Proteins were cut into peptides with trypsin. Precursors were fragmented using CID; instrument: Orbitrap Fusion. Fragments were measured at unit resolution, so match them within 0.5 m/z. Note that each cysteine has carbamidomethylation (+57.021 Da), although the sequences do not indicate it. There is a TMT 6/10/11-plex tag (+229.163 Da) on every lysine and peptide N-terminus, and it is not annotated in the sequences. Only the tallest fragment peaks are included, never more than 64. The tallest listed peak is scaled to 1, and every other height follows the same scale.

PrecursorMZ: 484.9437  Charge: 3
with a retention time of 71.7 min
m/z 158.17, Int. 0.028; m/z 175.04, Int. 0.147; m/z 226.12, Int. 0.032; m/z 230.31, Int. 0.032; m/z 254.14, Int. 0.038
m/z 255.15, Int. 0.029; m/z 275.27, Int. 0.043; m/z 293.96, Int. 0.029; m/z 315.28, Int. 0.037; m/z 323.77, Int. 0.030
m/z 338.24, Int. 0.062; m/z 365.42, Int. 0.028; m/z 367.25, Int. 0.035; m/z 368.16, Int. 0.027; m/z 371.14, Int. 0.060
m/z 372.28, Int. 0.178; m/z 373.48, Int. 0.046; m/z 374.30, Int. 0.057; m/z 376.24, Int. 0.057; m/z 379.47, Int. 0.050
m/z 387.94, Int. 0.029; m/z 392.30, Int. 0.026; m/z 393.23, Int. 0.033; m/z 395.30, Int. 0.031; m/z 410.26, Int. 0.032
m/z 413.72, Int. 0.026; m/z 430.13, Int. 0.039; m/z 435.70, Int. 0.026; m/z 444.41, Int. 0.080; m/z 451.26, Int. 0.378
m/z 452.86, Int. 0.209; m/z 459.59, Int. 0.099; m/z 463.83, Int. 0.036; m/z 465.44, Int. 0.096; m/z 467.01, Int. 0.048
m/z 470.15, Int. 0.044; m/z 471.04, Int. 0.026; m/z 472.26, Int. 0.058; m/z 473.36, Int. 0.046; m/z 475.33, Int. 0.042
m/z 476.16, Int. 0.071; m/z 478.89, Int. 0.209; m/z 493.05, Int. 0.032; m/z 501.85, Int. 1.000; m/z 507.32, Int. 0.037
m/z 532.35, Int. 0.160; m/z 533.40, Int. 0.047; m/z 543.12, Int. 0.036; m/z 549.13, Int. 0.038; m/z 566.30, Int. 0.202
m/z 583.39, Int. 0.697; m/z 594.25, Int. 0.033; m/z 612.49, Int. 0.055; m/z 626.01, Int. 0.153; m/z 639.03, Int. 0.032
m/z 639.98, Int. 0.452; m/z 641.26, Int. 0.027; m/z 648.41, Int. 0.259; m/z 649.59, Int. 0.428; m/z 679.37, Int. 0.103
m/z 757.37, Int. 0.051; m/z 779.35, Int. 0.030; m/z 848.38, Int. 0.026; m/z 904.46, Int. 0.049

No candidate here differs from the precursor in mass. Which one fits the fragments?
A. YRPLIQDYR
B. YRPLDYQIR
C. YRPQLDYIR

Option C. b and y ions that find a matching peak: 9 for A, 9 for B and 16 for C.

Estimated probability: 0.99
Marked peaks:
501.85  b(6)++
583.39  b(7)++
639.98  b(8)++
451.26  y(3)
452.86  y(7)++
478.89  prec-H2O+++
566.30  y(4)
532.35  b(2)-NH3
175.04  y(1)
679.37  y(5)
444.41  b(5)++
904.46  y(7)
533.40  b(2)-NH3 isotope
393.23  b(1)